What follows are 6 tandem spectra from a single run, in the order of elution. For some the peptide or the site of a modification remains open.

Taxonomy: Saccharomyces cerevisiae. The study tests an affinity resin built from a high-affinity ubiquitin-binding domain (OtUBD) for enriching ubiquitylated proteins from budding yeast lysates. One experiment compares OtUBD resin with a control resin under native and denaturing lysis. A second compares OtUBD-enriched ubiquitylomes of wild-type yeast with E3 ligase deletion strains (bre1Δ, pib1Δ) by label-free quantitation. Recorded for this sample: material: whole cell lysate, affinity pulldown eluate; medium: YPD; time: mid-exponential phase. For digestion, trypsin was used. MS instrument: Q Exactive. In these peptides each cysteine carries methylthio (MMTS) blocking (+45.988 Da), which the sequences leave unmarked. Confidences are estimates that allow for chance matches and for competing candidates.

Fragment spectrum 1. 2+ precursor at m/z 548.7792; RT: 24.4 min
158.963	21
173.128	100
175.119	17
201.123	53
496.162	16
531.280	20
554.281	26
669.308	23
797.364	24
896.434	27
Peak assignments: 175.119 [y1], 554.281 [y5], 669.308 [y6], 797.364 [y7], 896.434 [y8], 201.123 [b2], 173.128 [a2]
Leading candidate: TVVQN(+0.98)GANHR [98%]
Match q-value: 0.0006

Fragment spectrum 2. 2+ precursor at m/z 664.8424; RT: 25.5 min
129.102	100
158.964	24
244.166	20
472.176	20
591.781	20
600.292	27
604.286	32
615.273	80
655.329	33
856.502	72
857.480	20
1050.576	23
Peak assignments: 244.166 [y2], 856.502 [y7], 1050.576 [y9], 600.292 [y10^2], 472.176 [b4], 129.102 [y1-H2O], 591.781 [y10-NH3^2], 655.329 [p-H2O^2]
Leading candidate: KCGHTNQLRPK with an M+1 precursor [90%]
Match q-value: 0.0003

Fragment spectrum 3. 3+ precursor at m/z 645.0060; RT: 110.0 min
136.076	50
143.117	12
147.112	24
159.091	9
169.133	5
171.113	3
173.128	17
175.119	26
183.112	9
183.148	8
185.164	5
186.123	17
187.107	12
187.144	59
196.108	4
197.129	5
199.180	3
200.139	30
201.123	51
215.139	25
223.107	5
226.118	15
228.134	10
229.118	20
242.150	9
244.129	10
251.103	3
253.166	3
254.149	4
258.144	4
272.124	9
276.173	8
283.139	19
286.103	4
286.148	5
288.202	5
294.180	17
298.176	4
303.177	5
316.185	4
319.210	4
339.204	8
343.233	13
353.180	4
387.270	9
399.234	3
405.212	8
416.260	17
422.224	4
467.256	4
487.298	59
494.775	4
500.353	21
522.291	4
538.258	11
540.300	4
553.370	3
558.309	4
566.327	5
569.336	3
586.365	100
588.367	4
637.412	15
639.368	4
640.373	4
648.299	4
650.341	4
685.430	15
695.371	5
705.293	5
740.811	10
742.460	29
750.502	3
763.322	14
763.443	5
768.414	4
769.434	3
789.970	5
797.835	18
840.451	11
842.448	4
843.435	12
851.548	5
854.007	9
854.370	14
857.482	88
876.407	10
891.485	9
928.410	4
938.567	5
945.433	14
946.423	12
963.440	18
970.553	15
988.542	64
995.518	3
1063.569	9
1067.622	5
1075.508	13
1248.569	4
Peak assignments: 175.119 [y1], 303.177 [y2], 416.260 [y3], 487.298 [y4], 586.365 [y5], 685.430 [y6], 742.460 [y7], 857.482 [y8], 276.173 [b2], 405.212 [b3], 648.299 [b5], 763.322 [b6], 876.407 [b7], 963.440 [b8], 1248.569 [b11], 286.148 [y2-NH3], 399.234 [y3-NH3], 569.336 [y5-NH3], 840.451 [y8-NH3], 945.433 [b8-H2O], 272.124 [internal N(+0.98)GV]
Leading candidate: FKENEDLSLN(+0.98)GVVALQR [99%]
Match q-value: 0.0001

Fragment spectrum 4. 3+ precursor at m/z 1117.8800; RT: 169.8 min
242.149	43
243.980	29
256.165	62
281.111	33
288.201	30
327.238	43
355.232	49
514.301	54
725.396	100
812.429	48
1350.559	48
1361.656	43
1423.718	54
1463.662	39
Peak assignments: 288.201 [y2], 514.301 [y4], 725.396 [y6], 812.429 [y7], 1350.559 [y11], 1463.662 [y12], 1361.656 [b12], 242.149 [internal LQ], 355.232 [internal LQL]
Leading candidate: ASTWKPAEDYVLQLATLLQNCM(+15.99)SPNPEIR with an M+1 precursor [90%]
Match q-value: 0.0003

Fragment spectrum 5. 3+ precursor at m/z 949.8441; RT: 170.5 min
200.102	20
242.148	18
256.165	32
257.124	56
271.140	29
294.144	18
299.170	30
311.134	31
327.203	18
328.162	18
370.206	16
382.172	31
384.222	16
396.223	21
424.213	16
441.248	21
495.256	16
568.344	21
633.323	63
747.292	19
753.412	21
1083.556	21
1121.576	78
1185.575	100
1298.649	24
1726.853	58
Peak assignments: 294.144 [y2], 633.323 [y5], 1185.575 [y10], 1298.649 [y11], 1726.853 [y15], 299.170 [b3], 370.206 [b4], 441.248 [b5], 753.412 [b8], 424.213 [b5-NH3], 495.256 [b6-NH3], 200.102 [internal AQ], 242.148 [internal QL], 256.165 [internal IAA], 257.124 [internal ANA], 271.140 [internal AAQ], 327.203 [internal AAIA], 328.162 [internal ANAA], 384.222 [internal AAQL]
Leading candidate: IANAAAQLIAAIADIELPHGAW(+3.99)PELM(+15.99)K [35%]

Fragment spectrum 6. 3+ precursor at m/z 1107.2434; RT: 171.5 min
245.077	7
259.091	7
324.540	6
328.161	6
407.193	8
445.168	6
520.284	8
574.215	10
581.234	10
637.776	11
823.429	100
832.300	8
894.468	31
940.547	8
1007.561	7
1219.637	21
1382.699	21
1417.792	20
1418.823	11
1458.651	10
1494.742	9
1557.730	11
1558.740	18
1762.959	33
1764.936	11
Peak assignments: 823.429 [y7], 894.468 [y8], 1007.561 [y9], 1417.792 [y13], 1762.959 [y16], 581.234 [b10^2], 637.776 [b11^2], 1458.651 [b13], 1557.730 [b14], 245.077 [internal EN(+0.98)], 1558.740 [b14+i]
Leading candidate: IM(+15.99)GHYEN(+0.98)ANNLLAVPTFPLSLLAPPTSFFK [35%]; else IM(+15.99)GHYENANN(+0.98)LLAVPTFPLSLLAPPTSFFK [25%]; else IM(+15.99)GHYENAN(+0.98)NLLAVPTFPLSLLAPPTSFFK [25%]
Same sequence; the site is what is uncertain.